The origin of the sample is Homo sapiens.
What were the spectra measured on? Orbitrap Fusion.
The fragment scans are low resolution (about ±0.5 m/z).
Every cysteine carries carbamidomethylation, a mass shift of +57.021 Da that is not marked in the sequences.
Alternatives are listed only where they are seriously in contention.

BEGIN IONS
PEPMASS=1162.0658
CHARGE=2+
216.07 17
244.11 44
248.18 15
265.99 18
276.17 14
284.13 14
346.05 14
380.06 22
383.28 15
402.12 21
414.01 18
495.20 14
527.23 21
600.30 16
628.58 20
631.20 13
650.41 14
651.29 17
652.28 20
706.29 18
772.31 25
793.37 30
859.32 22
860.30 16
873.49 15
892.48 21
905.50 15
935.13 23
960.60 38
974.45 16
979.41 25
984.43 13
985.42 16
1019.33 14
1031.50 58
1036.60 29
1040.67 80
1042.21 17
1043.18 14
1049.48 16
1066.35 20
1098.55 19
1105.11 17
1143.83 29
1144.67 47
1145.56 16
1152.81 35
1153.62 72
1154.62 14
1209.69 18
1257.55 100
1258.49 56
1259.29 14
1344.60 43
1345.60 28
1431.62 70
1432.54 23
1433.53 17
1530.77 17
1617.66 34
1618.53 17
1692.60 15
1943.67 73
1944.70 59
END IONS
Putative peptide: NEK[Label:13C(6)15N(2)]PTQSVSSPEATSGSTGSVEK[Label:13C(6)15N(2)] 0.99
Calculated monoisotopic mass: 2322.1158 Da
Error: +0.5 ppm
Source protein: Histone-lysine N-methyltransferase NSD3 (NSD3, Q9BZ95)
Residues whose order the peaks leave open: P4-T5, P11-E12, G16-T18, G19-S20, E22-K23
Fragment annotation:
y_2	284.13
y_3	383.28
y_5	527.23
y_8	772.31
y_9	859.32
y_10	960.60
y_11	1031.50
y_13	1257.55
y_14	1344.60
y_15	1431.62
y_16	1530.77
y_17	1617.66
y_18^2+	873.49
y_21^2+	1040.67
y_22^2+	1105.11
b_2	244.11
b_3	380.06
b_6	706.29
b_7	793.37
b_8	892.48
b_9	979.41
b_10	1066.35
b_10-17	1049.48
a_2	216.07
p-18^2+	1152.81
y_13 M+1	1258.49
y_15 M+1	1432.54
y_17 M+1	1618.53